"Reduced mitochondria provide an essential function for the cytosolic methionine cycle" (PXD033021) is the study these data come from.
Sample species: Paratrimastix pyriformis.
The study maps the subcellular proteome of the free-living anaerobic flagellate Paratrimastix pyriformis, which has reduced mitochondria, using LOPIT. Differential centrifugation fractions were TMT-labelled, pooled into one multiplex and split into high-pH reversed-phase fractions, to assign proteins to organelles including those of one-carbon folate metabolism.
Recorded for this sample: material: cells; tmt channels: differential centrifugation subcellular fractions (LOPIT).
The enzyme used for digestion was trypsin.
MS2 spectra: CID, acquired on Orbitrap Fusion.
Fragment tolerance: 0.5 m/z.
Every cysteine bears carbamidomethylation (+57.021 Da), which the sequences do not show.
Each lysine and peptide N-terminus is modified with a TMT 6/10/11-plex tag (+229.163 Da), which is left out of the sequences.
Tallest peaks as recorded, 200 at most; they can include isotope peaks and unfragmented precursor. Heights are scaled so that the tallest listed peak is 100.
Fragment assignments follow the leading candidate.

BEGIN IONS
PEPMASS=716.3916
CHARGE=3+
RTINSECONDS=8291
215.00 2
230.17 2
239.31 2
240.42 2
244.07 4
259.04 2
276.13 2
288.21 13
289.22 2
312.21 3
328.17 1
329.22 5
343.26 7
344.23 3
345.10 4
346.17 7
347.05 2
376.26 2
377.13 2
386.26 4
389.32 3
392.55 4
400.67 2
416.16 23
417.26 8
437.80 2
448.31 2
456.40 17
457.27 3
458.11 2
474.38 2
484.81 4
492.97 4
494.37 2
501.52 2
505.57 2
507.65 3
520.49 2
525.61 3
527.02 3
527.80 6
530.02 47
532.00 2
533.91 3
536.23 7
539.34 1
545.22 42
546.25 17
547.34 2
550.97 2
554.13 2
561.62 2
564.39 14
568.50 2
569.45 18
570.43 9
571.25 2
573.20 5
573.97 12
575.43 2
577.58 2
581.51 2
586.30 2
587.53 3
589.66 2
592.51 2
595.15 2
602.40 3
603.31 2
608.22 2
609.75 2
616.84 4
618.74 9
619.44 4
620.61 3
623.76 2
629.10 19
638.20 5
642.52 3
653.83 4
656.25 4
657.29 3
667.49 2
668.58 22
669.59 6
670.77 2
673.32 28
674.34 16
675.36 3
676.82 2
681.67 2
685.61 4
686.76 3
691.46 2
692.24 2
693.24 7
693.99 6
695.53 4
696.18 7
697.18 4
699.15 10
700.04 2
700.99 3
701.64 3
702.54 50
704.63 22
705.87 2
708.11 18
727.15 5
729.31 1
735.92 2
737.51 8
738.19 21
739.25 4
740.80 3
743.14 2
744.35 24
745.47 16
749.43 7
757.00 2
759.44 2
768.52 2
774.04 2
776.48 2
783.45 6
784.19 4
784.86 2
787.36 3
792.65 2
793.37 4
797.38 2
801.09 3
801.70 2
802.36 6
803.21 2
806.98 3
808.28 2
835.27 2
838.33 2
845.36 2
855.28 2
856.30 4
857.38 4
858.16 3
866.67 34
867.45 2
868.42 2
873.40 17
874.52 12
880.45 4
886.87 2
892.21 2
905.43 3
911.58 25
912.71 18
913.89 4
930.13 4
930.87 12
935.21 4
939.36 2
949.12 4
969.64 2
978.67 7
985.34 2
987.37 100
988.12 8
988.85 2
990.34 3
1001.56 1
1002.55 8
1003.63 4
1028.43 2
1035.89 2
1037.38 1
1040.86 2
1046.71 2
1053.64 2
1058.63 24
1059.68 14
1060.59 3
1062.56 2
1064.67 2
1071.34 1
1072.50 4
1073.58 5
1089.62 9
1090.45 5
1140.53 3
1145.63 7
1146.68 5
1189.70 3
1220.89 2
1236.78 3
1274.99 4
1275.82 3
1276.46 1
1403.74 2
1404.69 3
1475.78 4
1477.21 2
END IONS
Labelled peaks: {"288.21": "y2", "343.26": "b1", "416.16": "y3", "417.26": "y3 iso1", "456.40": "b2", "457.27": "b2 iso1", "530.02": "b7++", "545.22": "y4 or y9++", "564.39": "b8-H2O++", "569.45": "b3", "570.43": "b3 iso1", "618.74": "y10++", "629.10": "b9-H2O++", "668.58": "b4", "669.59": "b4 iso1", "673.32": "y5", "674.34": "y5 iso1", "702.54": "b10++", "738.19": "b11++", "744.35": "y6", "783.45": "b5", "866.67": "b13++", "873.40": "y7", "874.52": "y7 iso1", "911.58": "b6", "912.71": "b6 iso1", "930.87": "b14++", "987.37": "b15++", "1002.55": "y8", "1003.63": "y8 iso1", "1058.63": "b7", "1059.68": "b7 iso1", "1089.62": "y9", "1090.45": "y9 iso1", "1145.63": "b8", "1146.68": "b8 iso1"}
Best match: ILIVDQFSQ(+0.98)EAQEQIR
Confidence: likely
Alternatives: ILIVDQFSQEAQ(+0.98)EQIR (long shot)
Protein match: Phosphoglycerate dehydrogenase (PAPYR_6384, A0ABQ8UHT1); Protein's organism: Paratrimastix pyriformis